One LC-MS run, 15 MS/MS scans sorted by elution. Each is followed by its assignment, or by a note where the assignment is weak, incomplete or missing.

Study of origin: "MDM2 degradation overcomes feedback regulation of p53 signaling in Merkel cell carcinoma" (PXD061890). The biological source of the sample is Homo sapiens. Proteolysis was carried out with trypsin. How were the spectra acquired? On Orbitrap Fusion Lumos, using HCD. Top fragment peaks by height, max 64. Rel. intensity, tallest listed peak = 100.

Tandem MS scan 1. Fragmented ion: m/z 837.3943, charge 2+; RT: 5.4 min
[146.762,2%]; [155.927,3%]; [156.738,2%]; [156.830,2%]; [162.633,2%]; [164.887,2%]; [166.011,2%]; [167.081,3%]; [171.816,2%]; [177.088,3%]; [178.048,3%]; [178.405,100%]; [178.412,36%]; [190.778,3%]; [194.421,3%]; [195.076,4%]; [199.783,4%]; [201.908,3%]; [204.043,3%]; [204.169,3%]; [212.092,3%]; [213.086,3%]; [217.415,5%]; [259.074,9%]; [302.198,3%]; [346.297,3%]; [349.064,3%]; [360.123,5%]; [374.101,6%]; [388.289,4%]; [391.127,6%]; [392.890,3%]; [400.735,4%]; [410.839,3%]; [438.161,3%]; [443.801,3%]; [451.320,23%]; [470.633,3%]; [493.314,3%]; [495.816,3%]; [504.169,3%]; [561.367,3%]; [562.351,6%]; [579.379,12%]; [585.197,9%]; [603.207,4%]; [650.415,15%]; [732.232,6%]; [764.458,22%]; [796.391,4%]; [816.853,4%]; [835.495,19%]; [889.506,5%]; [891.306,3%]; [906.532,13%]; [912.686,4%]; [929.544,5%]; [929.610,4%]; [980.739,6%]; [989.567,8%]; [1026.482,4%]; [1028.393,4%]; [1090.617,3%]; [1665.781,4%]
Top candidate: unassigned

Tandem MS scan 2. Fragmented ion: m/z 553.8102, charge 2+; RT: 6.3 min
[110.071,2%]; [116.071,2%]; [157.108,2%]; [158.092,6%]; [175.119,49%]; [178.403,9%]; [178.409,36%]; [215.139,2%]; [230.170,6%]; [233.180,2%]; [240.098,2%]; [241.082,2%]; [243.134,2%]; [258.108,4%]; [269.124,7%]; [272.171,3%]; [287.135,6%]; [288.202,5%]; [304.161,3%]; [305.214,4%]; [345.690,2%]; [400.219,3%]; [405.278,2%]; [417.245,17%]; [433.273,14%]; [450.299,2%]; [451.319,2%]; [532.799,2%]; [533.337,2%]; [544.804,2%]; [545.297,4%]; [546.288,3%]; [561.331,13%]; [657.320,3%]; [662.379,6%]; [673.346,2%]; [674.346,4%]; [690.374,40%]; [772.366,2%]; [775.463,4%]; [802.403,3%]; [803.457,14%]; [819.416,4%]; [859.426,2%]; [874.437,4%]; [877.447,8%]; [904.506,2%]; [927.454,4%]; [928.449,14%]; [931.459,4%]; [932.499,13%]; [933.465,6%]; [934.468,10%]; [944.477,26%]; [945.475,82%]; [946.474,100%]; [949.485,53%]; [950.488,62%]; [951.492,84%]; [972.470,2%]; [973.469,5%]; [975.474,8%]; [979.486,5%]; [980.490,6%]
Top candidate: (tmtpro)-QEAGELR [medium]
Ion assignments: 175.119 [y1] | 288.202 [y2] | 417.245 [y3] | 674.346 [y6] | 433.273 [b1] | 690.374 [b4] | 819.416 [b5] | 932.499 [b6] | 157.108 [y1-H2O] | 158.092 [y1-NH3] | 400.219 [y3-NH3] | 657.320 [y6-NH3] | 673.346 [b4-NH3] | 405.278 [a1] | 662.379 [a4] | 904.506 [a6] | 544.804 [precursor-H2O++] | 240.098 [internal EAG-H2O] | 258.108 [internal EAG] | 305.214 [intact tag]

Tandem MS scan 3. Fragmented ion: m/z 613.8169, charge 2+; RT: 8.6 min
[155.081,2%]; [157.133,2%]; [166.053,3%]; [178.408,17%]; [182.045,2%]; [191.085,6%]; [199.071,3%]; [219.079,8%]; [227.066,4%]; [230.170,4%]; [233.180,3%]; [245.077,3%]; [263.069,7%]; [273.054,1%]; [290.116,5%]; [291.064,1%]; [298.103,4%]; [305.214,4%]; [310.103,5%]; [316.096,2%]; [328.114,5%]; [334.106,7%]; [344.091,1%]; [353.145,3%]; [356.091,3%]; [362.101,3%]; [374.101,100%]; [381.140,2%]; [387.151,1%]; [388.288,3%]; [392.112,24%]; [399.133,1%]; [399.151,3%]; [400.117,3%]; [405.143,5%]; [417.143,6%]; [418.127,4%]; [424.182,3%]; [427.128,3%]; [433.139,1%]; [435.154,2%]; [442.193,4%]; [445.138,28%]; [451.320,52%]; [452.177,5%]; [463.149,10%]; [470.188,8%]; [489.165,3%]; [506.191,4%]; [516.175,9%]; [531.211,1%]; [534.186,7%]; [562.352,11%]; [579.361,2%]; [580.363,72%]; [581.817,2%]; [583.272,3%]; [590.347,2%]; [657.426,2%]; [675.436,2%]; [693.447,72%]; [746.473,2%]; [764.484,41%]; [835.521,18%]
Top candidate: none found

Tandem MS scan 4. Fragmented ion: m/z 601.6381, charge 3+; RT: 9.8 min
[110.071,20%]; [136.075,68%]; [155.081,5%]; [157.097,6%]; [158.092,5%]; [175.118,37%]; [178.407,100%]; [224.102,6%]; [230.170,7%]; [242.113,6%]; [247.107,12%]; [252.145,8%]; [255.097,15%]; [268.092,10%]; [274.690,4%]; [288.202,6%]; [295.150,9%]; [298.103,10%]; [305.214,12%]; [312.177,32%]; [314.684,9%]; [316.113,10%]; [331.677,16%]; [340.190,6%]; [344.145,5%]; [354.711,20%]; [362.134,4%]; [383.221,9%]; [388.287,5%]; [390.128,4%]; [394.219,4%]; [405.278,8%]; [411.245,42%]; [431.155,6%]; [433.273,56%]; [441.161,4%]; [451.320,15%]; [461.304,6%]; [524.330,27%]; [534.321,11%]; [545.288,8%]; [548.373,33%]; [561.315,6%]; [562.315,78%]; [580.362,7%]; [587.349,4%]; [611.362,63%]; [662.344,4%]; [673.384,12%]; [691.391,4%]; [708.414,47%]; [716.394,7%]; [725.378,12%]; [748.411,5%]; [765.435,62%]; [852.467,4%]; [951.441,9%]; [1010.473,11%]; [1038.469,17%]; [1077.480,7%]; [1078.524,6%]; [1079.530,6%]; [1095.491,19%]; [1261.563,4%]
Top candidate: unidentified

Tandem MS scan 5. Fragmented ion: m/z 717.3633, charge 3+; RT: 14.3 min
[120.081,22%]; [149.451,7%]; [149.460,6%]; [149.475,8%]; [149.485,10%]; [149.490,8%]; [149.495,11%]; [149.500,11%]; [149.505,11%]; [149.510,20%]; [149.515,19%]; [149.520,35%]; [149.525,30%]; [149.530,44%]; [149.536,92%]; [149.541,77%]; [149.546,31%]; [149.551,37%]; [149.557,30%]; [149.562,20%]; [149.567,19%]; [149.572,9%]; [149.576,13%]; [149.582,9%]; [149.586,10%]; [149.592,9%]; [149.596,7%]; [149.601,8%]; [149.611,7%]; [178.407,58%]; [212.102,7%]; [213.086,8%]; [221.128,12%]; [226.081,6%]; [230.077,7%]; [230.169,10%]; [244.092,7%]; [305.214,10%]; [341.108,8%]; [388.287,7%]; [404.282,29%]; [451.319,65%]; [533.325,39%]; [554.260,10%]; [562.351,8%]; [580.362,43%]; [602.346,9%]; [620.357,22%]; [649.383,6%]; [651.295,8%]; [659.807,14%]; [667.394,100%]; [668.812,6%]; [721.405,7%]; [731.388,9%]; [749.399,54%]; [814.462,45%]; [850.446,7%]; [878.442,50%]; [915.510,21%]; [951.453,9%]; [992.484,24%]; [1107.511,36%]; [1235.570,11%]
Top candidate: no reliable match

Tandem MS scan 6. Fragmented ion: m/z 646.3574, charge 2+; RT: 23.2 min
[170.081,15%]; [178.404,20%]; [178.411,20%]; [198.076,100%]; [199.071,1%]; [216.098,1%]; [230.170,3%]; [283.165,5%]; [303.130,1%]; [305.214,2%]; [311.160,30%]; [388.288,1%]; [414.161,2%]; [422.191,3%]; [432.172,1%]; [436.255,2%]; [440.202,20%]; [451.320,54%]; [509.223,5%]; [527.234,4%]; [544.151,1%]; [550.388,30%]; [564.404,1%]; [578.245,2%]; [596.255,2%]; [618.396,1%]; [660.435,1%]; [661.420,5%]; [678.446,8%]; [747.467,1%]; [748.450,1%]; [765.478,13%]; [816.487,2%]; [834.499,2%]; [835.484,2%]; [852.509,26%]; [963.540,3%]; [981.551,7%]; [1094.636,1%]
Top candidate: not identified

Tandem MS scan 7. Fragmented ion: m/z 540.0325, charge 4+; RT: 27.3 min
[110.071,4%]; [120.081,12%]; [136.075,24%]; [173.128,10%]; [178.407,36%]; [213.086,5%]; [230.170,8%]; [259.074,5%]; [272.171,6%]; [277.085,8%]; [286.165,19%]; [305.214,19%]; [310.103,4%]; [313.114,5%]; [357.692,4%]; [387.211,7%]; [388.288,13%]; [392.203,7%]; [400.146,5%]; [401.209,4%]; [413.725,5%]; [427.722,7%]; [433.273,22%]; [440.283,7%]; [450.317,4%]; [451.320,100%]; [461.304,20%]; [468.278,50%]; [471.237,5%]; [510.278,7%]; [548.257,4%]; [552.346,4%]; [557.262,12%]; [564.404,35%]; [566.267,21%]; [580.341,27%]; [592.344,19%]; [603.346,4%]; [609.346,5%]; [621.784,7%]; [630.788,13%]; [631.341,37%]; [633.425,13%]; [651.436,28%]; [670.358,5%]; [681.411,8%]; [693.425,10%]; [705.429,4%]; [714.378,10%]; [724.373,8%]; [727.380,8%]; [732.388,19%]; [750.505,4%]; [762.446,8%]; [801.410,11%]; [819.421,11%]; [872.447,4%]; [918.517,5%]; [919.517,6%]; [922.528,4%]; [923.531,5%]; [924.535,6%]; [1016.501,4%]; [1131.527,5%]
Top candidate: no peptide assigned

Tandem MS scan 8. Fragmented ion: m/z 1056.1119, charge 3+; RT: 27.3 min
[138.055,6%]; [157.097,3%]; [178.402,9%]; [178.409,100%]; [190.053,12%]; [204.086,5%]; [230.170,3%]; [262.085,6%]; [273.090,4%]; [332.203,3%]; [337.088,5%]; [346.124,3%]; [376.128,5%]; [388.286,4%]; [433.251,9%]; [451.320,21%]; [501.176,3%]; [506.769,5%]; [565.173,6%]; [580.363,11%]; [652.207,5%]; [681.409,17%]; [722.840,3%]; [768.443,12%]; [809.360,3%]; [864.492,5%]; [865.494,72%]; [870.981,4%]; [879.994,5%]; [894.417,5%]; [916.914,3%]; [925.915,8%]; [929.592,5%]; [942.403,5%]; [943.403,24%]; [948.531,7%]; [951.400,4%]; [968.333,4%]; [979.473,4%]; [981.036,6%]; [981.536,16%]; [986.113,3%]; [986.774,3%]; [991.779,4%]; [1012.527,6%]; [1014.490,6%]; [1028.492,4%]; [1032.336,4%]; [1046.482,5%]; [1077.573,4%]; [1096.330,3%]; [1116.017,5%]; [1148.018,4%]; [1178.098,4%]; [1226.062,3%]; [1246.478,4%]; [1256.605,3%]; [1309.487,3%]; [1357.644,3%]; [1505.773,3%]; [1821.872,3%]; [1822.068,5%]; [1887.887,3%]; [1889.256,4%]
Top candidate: not identified

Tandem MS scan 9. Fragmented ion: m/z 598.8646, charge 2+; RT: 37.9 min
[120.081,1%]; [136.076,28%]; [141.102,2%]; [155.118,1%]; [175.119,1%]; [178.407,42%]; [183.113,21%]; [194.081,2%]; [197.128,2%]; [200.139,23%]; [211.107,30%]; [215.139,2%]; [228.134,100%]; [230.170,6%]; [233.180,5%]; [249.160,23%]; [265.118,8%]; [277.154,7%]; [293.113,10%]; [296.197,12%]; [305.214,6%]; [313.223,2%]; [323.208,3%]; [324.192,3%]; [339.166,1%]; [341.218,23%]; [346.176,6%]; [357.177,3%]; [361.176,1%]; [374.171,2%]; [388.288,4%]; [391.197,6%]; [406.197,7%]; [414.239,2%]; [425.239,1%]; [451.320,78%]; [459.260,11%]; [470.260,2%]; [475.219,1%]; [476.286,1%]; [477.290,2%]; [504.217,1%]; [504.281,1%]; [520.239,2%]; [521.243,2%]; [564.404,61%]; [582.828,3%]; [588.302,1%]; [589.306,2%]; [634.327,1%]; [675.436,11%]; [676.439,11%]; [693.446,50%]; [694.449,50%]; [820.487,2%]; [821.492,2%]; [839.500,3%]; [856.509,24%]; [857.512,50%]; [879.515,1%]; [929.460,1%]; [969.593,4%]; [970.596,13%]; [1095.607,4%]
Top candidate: no confident match

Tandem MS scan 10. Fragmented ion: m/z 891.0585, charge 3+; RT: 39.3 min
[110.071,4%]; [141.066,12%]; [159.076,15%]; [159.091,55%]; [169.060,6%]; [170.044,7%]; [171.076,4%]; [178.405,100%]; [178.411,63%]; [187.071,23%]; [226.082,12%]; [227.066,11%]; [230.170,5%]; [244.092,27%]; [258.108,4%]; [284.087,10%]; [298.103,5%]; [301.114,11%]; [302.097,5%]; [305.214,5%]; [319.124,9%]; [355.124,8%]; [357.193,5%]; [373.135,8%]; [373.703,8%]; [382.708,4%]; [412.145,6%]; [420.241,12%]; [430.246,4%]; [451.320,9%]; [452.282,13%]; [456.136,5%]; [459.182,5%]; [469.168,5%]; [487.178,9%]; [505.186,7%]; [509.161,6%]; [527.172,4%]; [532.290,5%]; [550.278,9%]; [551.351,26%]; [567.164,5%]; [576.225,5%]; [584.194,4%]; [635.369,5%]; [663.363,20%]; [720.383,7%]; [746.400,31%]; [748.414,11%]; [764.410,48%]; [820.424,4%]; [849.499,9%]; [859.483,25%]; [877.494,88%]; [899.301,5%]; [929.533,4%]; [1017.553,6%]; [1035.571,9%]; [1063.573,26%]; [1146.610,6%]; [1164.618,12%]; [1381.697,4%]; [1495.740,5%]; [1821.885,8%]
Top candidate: no peptide assigned

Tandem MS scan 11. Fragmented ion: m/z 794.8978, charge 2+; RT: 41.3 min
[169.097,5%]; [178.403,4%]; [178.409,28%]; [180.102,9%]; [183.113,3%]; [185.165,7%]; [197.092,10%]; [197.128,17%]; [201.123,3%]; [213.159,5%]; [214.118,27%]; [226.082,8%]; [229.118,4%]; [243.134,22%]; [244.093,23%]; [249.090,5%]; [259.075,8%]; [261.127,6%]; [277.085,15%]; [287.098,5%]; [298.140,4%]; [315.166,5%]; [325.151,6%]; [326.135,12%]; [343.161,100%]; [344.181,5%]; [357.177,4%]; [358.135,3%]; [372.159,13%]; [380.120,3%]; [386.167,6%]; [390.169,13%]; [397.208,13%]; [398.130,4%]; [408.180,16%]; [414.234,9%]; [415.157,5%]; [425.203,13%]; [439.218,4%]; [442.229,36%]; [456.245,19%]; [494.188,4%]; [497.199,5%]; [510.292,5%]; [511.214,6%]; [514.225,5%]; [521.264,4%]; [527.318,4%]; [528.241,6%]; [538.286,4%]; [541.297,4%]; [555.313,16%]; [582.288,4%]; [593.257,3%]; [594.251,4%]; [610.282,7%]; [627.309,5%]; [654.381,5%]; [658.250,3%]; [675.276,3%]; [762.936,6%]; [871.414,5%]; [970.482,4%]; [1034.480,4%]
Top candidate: no reliable match

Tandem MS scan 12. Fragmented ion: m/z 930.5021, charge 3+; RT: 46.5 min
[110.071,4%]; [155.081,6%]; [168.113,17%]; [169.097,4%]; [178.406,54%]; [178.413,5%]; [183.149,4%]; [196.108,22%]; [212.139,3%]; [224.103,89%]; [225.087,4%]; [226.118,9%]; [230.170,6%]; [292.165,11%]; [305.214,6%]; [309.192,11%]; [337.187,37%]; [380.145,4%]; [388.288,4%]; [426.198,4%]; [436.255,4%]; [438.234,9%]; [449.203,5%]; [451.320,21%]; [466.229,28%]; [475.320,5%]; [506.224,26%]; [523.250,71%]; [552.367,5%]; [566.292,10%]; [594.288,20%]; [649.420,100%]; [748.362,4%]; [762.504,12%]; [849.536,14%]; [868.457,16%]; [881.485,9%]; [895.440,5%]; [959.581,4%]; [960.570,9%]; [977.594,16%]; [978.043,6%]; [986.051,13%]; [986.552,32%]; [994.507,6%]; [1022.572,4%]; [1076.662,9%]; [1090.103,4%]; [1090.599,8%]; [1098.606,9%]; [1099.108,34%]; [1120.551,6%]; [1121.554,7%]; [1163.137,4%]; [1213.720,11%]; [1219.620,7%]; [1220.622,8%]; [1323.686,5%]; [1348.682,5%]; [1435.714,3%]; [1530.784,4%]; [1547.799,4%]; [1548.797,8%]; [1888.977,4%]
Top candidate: no confident match

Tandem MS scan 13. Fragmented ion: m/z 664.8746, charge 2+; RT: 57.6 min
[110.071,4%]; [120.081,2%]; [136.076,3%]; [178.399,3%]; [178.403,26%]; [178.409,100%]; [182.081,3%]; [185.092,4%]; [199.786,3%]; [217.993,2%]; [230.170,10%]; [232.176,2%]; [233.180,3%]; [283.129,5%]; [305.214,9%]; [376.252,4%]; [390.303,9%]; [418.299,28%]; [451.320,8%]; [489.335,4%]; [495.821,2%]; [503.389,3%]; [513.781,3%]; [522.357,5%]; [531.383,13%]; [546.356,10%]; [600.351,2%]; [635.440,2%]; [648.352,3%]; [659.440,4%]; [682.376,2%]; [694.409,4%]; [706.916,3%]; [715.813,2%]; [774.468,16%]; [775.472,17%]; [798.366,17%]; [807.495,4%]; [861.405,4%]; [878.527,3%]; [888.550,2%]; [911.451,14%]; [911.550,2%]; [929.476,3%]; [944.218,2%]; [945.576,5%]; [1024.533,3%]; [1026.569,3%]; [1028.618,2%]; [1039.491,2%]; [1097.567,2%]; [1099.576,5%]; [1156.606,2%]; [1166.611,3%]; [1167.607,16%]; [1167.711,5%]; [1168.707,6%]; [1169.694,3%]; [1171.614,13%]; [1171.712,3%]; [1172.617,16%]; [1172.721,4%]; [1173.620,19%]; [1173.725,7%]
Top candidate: no confident match

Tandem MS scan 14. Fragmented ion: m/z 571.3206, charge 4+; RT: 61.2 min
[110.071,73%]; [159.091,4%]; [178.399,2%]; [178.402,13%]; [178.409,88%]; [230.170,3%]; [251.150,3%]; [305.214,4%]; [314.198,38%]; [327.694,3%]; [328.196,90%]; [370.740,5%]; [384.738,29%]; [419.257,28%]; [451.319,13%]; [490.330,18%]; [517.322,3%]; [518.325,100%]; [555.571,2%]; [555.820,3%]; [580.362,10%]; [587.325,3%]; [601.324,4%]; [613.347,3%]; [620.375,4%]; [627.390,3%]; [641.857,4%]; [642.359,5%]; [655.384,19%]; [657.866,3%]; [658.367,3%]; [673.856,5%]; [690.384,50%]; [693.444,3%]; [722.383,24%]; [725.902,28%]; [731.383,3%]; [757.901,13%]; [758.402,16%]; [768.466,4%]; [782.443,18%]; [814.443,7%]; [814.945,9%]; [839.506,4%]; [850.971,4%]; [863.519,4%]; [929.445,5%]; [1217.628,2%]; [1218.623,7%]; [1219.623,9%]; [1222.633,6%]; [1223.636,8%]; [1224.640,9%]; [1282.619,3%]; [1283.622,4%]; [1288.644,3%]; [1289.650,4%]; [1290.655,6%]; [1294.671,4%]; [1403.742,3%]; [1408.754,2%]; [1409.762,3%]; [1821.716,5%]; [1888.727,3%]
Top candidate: not identified

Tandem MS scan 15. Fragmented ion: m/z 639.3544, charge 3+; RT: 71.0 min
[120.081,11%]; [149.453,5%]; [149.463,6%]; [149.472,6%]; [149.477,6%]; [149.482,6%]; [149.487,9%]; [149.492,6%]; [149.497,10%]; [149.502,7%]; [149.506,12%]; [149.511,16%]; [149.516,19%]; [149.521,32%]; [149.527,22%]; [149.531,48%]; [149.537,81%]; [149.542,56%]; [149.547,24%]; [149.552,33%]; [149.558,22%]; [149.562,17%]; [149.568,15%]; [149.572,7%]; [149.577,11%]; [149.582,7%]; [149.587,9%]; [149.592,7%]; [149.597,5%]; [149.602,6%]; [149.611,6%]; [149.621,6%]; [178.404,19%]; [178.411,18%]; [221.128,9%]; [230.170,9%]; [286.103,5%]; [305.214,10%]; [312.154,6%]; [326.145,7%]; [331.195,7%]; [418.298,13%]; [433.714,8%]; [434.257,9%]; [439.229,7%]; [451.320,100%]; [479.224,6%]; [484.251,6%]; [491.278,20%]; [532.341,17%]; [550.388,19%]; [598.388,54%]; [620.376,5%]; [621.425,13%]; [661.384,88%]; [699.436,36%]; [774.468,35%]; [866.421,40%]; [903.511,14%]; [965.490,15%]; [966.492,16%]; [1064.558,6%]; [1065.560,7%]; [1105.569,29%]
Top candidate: no reliable match
Seems to contain ions of: (tmtpro)-LNELESDLTFK(tmtpro), 3+, precursor 639.70. Ions: 451.320 [y1] | 532.341 [b2] | 598.388 [y2] | 661.384 [b3] | 699.436 [y3] | 774.468 [b4] | 903.511 [b5] | 1105.569 [b7]